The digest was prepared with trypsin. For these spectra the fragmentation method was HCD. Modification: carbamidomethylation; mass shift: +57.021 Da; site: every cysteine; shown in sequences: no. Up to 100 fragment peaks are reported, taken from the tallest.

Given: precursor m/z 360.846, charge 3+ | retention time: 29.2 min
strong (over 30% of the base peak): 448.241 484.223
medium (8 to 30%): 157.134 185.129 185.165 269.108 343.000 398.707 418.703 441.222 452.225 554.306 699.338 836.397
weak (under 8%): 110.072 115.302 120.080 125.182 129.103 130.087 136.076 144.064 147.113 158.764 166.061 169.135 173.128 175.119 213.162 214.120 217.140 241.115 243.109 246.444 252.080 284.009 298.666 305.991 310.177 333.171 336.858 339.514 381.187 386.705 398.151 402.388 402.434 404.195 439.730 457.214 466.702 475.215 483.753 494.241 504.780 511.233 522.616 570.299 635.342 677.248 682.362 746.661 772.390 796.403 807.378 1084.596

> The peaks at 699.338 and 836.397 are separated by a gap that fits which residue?
Gap 137.059: histidine (H), residue mass 137.059.

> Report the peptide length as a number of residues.
8 residues long.

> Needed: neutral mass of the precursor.
First m/z − 1.00728, then × 3: 1079.516 Da.

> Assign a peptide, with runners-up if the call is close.
IMHEIM(ox)YK [0.99]

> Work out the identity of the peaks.
| m/z | ion |
|---|---|
| 484.22 | y7(2+) |
| 452.23 | y7-CH4SO(2+) |
| 418.70 | y6(2+) |
| 699.34 | y5 |
| 836.40 | y6 |
| 129.10 | y1-H2O |
| 310.18 | y2 |
| 475.22 | y7-H2O(2+) |
| 398.15 | internal MHE |
| 570.30 | y4 |
| 339.51 | precursor-CH4SO(3+) |
| 511.23 | b4 |
| 110.07 | imm H |
| 386.71 | y6-CH4SO(2+) |
| 635.34 | y5-CH4SO |
| 136.08 | imm Y |
| 457.21 | y3 |
| 147.11 | y1 |
| 217.14 | a2 |
| 130.09 | y1-NH3 |

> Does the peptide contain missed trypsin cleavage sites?
No, none.

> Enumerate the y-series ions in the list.
y1, y2, y3, y4, y5, y6 and y7.

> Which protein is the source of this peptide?
Short transient receptor potential channel 4-associated protein (TRPC4AP, Q8TEL6), residues 381 to 388.

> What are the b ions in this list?
b4.